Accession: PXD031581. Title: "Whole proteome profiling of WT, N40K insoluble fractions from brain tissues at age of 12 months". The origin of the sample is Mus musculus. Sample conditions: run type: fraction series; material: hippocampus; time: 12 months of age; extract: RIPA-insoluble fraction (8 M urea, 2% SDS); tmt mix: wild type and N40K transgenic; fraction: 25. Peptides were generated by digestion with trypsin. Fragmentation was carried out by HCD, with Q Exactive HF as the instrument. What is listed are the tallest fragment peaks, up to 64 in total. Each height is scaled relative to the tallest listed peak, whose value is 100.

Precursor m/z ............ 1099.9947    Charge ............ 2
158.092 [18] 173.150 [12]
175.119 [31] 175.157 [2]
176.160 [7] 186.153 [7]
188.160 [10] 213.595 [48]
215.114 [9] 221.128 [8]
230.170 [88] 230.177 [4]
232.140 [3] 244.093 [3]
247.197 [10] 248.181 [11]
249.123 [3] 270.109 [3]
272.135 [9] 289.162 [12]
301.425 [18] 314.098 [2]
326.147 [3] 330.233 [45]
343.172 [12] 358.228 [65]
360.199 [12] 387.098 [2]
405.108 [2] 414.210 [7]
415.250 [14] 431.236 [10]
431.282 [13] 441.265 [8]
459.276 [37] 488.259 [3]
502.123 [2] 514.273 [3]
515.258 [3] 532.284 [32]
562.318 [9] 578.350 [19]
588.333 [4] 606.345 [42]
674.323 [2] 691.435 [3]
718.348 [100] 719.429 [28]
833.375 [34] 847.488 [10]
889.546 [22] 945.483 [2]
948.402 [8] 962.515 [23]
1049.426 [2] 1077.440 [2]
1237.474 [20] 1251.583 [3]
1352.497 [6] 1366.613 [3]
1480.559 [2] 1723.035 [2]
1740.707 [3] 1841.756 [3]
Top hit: (tmt)-QTFLQDC(cam)EDDGETAAGGR (99%)
Mods: a TMT 6/10/11-plex tag on the N-terminus and carbamidomethylation on C7
Monoisotopic mass: 2197.9749 Da
Species: Mus musculus
Observed mass: 2197.975 Da
Assigned peaks: 175.119 -> y1 | 232.140 -> y2 | 289.162 -> y3 | 360.199 -> y4 | 431.236 -> y5 | 532.284 -> y6 | 718.348 -> y8 | 833.375 -> y9 | 948.402 -> y10 | 1077.440 -> y11 | 1237.474 -> y12 | 1352.497 -> y13 | 1480.559 -> y14 | 1740.707 -> y16 | 1841.756 -> y17 | 358.228 -> b1 | 459.276 -> b2 | 606.345 -> b3 | 719.429 -> b4 | 847.488 -> b5 | 962.515 -> b6 | 1251.583 -> b8 | 1366.613 -> b9 | 158.092 -> y1-NH3 | 215.114 -> y2-NH3 | 272.135 -> y3-NH3 | 343.172 -> y4-NH3 | 414.210 -> y5-NH3 | 514.273 -> y6-H2O | 515.258 -> y6-NH3 | 441.265 -> b2-H2O | 588.333 -> b3-H2O | 945.483 -> b6-NH3 | 330.233 -> a1 | 431.282 -> a2 | 578.350 -> a3 | 691.435 -> a4 | 221.128 -> int(TF-CO) | 244.093 -> int(QD) | 249.123 -> int(TF) | 387.098 -> int(DC(cam)E-H2O) | 405.108 -> int(DC(cam)E) | 230.170 -> whole tag